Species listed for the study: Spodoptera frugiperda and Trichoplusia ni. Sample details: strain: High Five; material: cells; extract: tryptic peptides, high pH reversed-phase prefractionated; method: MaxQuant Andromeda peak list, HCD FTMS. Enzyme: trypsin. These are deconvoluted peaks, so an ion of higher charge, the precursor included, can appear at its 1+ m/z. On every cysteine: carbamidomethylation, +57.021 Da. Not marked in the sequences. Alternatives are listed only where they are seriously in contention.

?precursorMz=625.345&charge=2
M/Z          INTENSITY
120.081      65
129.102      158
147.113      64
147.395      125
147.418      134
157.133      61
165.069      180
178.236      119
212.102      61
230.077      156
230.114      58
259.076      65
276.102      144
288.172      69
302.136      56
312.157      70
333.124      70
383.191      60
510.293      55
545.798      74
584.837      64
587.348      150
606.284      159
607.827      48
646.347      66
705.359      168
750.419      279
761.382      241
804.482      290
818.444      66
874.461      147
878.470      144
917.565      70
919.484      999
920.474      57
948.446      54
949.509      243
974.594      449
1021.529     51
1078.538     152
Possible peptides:
1. M(ox)QGLSIESLKK (45%)
2. M(ox)QGLSLESLKK (45%)
Peak annotations under the best match: y1 (147.113); y7 (804.482); y8 (917.565); y9 (974.594); b2 (276.102); b3 (333.124); y1-H2O (129.102); y5-NH3 (587.348); b2-CH4SO (212.102); b2-NH3 (259.076)